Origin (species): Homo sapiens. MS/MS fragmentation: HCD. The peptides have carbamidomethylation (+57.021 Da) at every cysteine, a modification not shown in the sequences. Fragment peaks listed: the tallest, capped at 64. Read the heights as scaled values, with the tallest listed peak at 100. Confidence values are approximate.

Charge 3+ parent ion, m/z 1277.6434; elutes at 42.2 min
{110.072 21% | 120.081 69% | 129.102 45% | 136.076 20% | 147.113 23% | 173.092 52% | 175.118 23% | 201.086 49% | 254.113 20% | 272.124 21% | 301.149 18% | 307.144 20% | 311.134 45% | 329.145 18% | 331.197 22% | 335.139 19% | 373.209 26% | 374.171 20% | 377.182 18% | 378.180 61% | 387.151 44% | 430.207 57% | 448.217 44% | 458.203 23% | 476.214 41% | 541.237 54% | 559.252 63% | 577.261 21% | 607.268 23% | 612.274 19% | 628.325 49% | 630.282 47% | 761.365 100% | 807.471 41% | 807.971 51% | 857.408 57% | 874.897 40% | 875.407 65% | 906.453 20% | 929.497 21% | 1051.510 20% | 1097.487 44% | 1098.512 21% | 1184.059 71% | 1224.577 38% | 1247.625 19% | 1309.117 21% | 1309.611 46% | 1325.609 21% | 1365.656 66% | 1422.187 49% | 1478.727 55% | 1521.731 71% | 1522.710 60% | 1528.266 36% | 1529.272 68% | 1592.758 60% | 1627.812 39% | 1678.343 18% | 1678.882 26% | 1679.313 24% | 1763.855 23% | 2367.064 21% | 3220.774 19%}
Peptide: EAAGFTAQVIILNHPGQISAGYAPVLDCHTAHIACK [confident, 99%]
Modifications: only the fixed ones
Chemical formula: C169H264N48O50S2
Share of listed intensity explained: 61%
Bond coverage: 18 of 35
Source protein: Elongation factor 1-alpha 1 (EEF1A1, P68104)
Protein positions: 336-371
Observed mass: 3829.908 Da
Order not fixed by the main ion series: E1-A2, A7-Q8, N13-Y22, P24-V25, L26-D27, C28-A31, H32-I33
Explained peaks: {"110.072": "immonium H", "120.081": "immonium F", "129.102": "y1-H2O", "136.076": "immonium Y", "147.113": "y1", "173.092": "a2", "201.086": "b2", "254.113": "b3-H2O", "272.124": "b3", "301.149": "a4", "307.144": "y2", "311.134": "b4-H2O", "329.145": "b4", "377.182": "internal-AGFT", "378.180": "y3", "448.217": "a5", "458.203": "b5-H2O", "476.214": "b5", "559.252": "b6-H2O", "577.261": "b6", "628.325": "y5", "630.282": "b7-H2O", "761.365": "y13++", "857.408": "b9-H2O", "1097.487": "y9", "1309.117": "y24++", "1309.611": "y24++ M+1", "1325.609": "y11", "1365.656": "y25++", "1422.187": "y26++", "1478.727": "y27++", "1521.731": "y13", "1528.266": "y28++", "1592.758": "y14", "1627.812": "y30++", "1678.343": "y31++"}